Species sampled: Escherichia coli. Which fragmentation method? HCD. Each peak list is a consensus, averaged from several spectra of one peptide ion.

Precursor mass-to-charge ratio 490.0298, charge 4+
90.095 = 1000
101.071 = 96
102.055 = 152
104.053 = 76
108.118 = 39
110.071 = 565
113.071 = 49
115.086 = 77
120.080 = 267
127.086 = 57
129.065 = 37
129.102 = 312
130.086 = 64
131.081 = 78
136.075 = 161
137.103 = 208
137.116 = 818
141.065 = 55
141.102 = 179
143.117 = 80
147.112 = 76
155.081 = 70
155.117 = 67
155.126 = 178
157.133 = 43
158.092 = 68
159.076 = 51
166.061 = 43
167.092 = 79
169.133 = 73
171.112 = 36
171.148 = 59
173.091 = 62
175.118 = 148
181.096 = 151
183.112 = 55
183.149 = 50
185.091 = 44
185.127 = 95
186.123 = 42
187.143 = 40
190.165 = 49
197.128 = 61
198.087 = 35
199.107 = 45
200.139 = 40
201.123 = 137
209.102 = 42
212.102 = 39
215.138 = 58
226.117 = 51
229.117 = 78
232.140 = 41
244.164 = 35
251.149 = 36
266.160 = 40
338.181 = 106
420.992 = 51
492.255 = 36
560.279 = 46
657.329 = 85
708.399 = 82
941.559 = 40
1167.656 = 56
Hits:
- VEAPPAPKPEPK(+8)PVVEEK(+8) (high)
Mods: a heavy SILAC label on K12 and a heavy SILAC label on K18; Chemical formula: C77[13C]12H145N17[15N]4O27; Calculated mass: 1956.0903 Da; Share of listed intensity explained: 22%; Cleavages seen: 5 of 17; From protein: Cell division protein DedD (dedD, P09549); Location: 119-136; Taxon: Escherichia coli
Fragment ions: 137.12 y1-H2O | 155.13 y1 | 102.06 immonium E | 201.12 a2 | 708.40 y6 | 229.12 b2 | 1167.66 y10 | 941.56 y8 | 266.16 y2-H2O